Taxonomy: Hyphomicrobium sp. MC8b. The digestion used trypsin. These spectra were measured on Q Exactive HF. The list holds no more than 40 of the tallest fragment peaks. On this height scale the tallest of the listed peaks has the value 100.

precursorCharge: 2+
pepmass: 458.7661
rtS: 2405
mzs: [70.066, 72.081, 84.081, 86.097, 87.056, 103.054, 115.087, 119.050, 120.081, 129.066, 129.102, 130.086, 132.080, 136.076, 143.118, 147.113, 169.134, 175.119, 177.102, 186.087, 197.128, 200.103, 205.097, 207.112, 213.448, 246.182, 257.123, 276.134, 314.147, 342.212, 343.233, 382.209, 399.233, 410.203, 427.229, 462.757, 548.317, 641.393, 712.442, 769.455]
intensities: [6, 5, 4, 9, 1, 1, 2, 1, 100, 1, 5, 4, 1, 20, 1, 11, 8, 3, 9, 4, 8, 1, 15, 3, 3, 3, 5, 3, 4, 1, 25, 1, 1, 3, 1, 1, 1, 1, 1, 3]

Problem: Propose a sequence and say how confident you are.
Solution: {"FGAANLPVK": "confident"}

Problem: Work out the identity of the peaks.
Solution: {"imm P": 70.066, "imm V": 72.081, "imm K-NH3": 84.081, "imm L/I": 86.097, "imm N": 87.056, "imm F": 120.081, "int. GA": 129.066, "y1-H2O": 129.102, "y1-NH3": 130.086, "y1": 147.113, "int. PV-CO": 169.134, "a2": 177.102, "int. AN": 186.087, "int. PV": 197.128, "int. GAA": 200.103, "b2": 205.097, "y2": 246.182, "int. AAN": 257.123, "b3": 276.134, "int. GAAN": 314.147, "y3": 343.233, "y6": 641.393, "y8": 769.455}